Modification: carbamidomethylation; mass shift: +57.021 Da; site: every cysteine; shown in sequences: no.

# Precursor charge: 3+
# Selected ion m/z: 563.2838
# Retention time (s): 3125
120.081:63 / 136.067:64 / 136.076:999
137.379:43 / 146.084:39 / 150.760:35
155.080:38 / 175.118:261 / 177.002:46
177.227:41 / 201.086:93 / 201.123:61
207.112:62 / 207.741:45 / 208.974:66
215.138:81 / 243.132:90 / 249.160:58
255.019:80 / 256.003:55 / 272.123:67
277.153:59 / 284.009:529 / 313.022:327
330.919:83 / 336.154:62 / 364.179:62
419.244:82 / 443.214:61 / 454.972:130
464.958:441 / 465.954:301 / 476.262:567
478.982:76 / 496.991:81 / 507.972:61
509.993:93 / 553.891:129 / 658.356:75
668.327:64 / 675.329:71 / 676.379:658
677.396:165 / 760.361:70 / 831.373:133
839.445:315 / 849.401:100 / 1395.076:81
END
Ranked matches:
1. LEAQ[+0.9840]AYTAYLSGMLR (confidence 99%)
Mods: deamidation on Q4
Explained intensity: 51%
Protein match: Signal recognition particle subunit SRP68 (SRP68, Q9UHB9)
Location: 184-198
Taxon: Homo sapiens
Residues whose order the peaks leave open: L1-E2, A3-Q4, A5-A8, L10-S11, M13-L14
Interpreted peaks: y1 (175.118) | y3 (419.244) | y4 (476.262) | y6 (676.379) | y7 (839.445) | b2 (243.132) | b4 (443.214) | b8 (849.401) | b7-H2O (760.361) | a2 (215.138) | internal EA (201.086) | internal LS (201.123) | internal YL-CO (249.160) | internal AQ[+0.9840]A (272.123) | internal YL (277.153) | internal AYT (336.154) | imm. Y (136.076)

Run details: The sample comes from Homo sapiens. Protease: trypsin. Fragmented by HCD.